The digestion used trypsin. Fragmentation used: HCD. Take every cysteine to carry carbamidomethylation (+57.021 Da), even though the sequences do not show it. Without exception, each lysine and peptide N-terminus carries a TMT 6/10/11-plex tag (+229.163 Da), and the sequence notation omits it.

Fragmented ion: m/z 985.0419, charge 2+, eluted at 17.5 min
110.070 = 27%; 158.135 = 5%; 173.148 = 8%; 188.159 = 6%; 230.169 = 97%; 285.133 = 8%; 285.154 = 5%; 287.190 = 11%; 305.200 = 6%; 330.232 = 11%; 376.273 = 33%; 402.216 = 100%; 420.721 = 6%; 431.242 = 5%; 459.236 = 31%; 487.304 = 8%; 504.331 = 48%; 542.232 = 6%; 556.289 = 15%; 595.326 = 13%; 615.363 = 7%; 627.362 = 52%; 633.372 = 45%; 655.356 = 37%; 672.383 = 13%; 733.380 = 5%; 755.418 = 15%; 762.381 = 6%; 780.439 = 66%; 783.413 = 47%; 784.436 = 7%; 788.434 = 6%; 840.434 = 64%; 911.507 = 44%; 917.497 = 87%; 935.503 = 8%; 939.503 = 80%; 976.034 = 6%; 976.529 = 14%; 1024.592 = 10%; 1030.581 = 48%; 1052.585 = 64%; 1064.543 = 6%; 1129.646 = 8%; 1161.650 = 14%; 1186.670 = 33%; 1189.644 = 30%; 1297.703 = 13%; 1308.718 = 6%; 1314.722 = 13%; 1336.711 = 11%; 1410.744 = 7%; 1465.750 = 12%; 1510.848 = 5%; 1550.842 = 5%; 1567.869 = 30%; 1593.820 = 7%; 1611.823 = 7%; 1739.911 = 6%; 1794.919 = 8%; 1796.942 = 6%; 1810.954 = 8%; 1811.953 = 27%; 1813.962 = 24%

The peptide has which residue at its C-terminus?
That is lysine (K).

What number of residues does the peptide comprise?
The peptide is 14 residues long.

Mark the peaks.
y1 at 376.273; y2 at 504.331; y3 at 633.372; y4 at 780.439; y5 at 917.497; y6 at 1030.581; y7 at 1129.646; y8 at 1186.670; y9 at 1314.722; y11 at 1510.848; y12 at 1567.869; y12^2+ at 784.436; b1 at 287.190; b2 at 402.216; b3 at 459.236; b4 at 556.289; b5 at 655.356; b6 at 783.413; b7 at 840.434; b8 at 939.503; b9 at 1052.585; b10 at 1189.644; b10^2+ at 595.326; b11 at 1336.711; b12 at 1465.750; b12^2+ at 733.380; b13 at 1593.820; y2-NH3 at 487.304; y3-H2O at 615.363; y9-NH3 at 1297.703; y12-NH3 at 1550.842; a3 at 431.242; a5 at 627.362; a6 at 755.418; a8 at 911.507; a9 at 1024.592; a10 at 1161.650; a11 at 1308.718; precursor-H2O^2+ at 976.034; precursor-NH3^2+ at 976.529; HF internal at 285.133; VQG internal at 285.154; HFEQ internal at 542.232; imm H at 110.070; tag ion at 230.169

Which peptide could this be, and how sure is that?
GDGPVQGVIHFEQK
Estimated confidence: firm, 99%

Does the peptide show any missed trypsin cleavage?
No missed cleavages.

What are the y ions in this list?
y1, y2, y3, y4, y5, y6, y7, y8, y9, y11 and y12.